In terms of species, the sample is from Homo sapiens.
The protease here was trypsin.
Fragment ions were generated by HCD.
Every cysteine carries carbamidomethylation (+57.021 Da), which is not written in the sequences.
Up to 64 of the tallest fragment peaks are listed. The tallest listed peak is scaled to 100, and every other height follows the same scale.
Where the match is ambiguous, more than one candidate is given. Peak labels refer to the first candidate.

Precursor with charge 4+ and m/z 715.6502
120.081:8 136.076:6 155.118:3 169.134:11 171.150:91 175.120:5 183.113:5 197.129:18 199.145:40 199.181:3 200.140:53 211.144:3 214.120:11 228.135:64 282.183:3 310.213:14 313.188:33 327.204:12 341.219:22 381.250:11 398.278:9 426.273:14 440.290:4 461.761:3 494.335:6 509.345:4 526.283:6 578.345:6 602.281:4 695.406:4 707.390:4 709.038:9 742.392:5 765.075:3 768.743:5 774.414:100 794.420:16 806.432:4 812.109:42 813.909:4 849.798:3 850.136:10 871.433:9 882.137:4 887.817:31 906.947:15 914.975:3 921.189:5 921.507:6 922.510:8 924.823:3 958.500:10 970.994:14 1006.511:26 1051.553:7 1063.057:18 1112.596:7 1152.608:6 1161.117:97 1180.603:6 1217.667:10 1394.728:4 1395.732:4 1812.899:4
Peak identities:
m/z 175.120: y1
m/z 578.345: y4
m/z 707.390: y5
m/z 794.420: y6
m/z 922.510: y7
m/z 461.761: y7^2
m/z 1051.553: y8
m/z 526.283: y8^2
m/z 1180.603: y9
m/z 1394.728: y11
m/z 813.909: y13^2
m/z 871.433: y14^2
m/z 1812.899: y15
m/z 906.947: y15^2
m/z 970.994: y16^2
m/z 1006.511: y17^2
m/z 1063.057: y18^2
m/z 709.038: y18^3
m/z 1112.596: y19^2
m/z 1161.117: y20^2
m/z 774.414: y20^3
m/z 1217.667: y21^2
m/z 812.109: y21^3
m/z 849.798: y22^3
m/z 887.817: y23^3
m/z 199.145: b2
m/z 313.188: b3
m/z 426.273: b4
m/z 1152.608: y20-17^2
m/z 171.150: a2
m/z 398.278: a4
m/z 169.134: int PV-28
m/z 197.129: int PV
m/z 200.140: int AK
m/z 211.144: int IP
m/z 214.120: int VN
m/z 228.135: int NI
m/z 310.213: int IPV
m/z 327.204: int VNI
m/z 341.219: int NII
m/z 381.250: int PVIA
m/z 440.290: int VNII
m/z 509.345: int PVIAK
m/z 120.081: F immonium
m/z 850.136: y22^3 M+1
m/z 1395.732: y11 M+1
Proposed peptide: VVNIIPVIAKADTMTLEEKSEFKQR
How sure: very strong
Close rivals: none
PTMs: none; Mass error: +4.9 ppm; Intensity explained: 92%; Cleavages seen: 19 of 24; Protein's organism: Homo sapiens